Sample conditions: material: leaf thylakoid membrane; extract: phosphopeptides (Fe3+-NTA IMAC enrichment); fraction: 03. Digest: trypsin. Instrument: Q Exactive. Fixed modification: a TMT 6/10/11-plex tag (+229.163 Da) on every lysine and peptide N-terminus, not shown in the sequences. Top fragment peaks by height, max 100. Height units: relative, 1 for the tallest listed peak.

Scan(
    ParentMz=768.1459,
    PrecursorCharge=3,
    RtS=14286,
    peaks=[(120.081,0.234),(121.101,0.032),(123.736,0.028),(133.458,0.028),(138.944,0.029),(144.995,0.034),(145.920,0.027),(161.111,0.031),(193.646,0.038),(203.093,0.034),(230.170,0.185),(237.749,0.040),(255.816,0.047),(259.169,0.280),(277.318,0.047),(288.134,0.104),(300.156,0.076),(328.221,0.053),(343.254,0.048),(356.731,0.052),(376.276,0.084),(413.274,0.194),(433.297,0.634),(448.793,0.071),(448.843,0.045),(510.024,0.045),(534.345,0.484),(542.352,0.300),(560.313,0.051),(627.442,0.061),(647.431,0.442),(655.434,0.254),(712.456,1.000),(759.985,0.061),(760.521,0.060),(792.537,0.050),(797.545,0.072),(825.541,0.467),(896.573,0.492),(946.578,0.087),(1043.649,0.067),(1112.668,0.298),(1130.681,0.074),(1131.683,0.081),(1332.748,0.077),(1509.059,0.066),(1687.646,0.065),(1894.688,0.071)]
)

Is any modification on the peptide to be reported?
No modifications to list.

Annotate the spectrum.
y1 376.276 | y2 433.297 | y3 534.345 | y4 647.431 | y5 760.521 | y7 946.578 | b1 343.254 | b3 542.352 | b4 655.434 | b5 712.456 | b6 825.541 | b7 896.573 | b8 1043.649 | b9 1130.681 | b9-H2O 1112.668 | a4 627.442 | a6 797.545 | internal IGE 300.156 | internal IIT 328.221 | imm(F) 120.081 | whole tag 230.170 | b9 13C 1131.683

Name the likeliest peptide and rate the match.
{"LAQLGIAFSLIGEIITGK": "firm"}

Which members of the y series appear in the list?
y1, y2, y3, y4, y5 and y7.

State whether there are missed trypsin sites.
No site was missed.

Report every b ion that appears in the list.
b1, b3, b4, b5, b6, b7, b8 and b9.

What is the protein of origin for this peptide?
Photosystem II 22 kDa protein, chloroplastic (PSBS, Q9XF91), residues 200 to 217; it is shared, with other genes numbering 2.